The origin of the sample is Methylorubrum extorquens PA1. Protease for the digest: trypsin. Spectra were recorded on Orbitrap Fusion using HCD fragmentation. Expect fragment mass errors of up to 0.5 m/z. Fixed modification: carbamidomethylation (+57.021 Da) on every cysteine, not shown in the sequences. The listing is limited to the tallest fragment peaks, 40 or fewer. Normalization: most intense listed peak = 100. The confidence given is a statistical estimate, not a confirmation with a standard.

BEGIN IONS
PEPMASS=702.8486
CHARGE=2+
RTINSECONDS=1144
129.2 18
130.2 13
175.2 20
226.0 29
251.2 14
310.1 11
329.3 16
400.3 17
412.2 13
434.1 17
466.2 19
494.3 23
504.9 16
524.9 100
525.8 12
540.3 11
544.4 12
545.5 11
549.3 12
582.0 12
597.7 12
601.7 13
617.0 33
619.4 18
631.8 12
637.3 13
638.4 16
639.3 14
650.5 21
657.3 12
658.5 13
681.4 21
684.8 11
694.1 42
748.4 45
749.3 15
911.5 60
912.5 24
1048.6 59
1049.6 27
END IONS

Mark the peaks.
y1 +R at 175.2, y4 +TSA at 434.1, y6 +NA at 619.4, y6^2 at 310.1, y7 +E at 748.4, y8 +Y at 911.5, y9 +H at 1048.6, y9^2 at 524.9, y11^2 +AI at 617.0, b5 at 494.3, b6 +Y at 657.3, b3-H2O at 226.0, a5 at 466.2, a4 or b6^2 at 329.3, precursor-H2O^2 at 694.1, y7 isotope at 749.3, y8 isotope at 912.5, y9 isotope at 1049.6

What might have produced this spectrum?
#1 ATAIHYENATSAR, probability 0.99

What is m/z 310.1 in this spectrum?
Assignment for m/z 310.1: y6^2, i.e. the last 6 residues (NATSAR), charge 2+.